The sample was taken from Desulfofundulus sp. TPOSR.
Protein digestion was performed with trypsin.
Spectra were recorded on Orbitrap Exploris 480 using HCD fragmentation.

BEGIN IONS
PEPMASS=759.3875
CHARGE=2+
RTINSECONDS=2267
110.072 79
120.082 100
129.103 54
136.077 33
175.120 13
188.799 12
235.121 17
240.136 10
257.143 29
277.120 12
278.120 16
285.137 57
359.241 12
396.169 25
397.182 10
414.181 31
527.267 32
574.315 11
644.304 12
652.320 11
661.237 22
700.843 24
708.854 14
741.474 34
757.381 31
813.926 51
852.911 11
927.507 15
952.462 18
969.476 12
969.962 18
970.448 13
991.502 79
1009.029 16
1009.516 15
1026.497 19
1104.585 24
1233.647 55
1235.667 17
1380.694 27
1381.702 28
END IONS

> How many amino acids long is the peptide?
The peptide has 12 residues.

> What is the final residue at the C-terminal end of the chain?
The residue is arginine (R).

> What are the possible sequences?
- HFELPYWGELAR	0.99

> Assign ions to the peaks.
120.082 imm F; 991.502 y8+; 110.072 imm H; 285.137 b2+; 1233.647 y10+; 136.077 imm Y; 527.267 b4+; 414.181 b3+; 257.143 a2+; 1381.702 y11+ iso1; 1380.694 y11+; 396.169 b3-H2O+; 1104.585 y9+; 175.120 y1+; 359.241 y3+; 277.120 int(FE)

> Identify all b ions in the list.
b2, b3 and b4.

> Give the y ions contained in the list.
y1, y3, y8, y9, y10 and y11.

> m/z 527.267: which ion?
m/z 527.267 is assigned as b4+, that is, the first 4 residues (HFEL), charge 1+.